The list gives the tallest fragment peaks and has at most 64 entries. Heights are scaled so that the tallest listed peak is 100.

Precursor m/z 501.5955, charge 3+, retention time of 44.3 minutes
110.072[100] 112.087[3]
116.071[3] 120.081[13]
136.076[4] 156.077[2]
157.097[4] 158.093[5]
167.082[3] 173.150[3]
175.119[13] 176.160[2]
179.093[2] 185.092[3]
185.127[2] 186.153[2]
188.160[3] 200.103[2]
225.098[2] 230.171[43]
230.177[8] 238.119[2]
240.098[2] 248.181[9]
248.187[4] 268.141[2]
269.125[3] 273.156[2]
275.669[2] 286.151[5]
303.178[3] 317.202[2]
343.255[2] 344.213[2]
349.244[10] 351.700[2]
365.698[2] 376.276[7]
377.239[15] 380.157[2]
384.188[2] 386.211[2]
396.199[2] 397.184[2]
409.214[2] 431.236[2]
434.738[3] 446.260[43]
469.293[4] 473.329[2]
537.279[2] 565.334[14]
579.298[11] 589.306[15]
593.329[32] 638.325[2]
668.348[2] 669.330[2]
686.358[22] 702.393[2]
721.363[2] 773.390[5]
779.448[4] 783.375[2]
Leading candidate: [TMT6plex]-FS[Dehydrated]FHSPSAQQR, 90%
Calculated monoisotopic mass: 1501.7629 Da
Error: +1.2 ppm
Cleavages seen: 9 of 10
From protein: Kinesin-like protein KIF13B (KIF13B, Q9NQT8)
Organism: Homo sapiens
Observed mass: 1501.765 Da
Order taken from the database: S7-A8
Matched peaks: 110.072 imm(H), 446.260 b2, 230.171 whole tag, 593.329 b3, 686.358 y6, 589.306 y5, 377.239 b1, 565.334 a3, 175.119 y1, 120.081 imm(F), 349.244 a1, 773.390 y7, 158.093 y1-17, 286.151 y2-17, 157.097 int. SP-28, 185.092 int. SP, 303.178 y2, 167.082 int. SP-18, 112.087 imm(R-17), 225.098 int. HS, 384.188 int. PSAQ, 431.236 y3, 365.698 b4(2+), 409.214 b5(2+), 669.330 y6-17, 668.348 y6-18, 200.103 int. AQ

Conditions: Taxon: Homo sapiens. Experimental condition: run type: fraction series; material: cells; fraction: 8. Enzyme: trypsin. How were the spectra acquired? On Q Exactive HF, using HCD.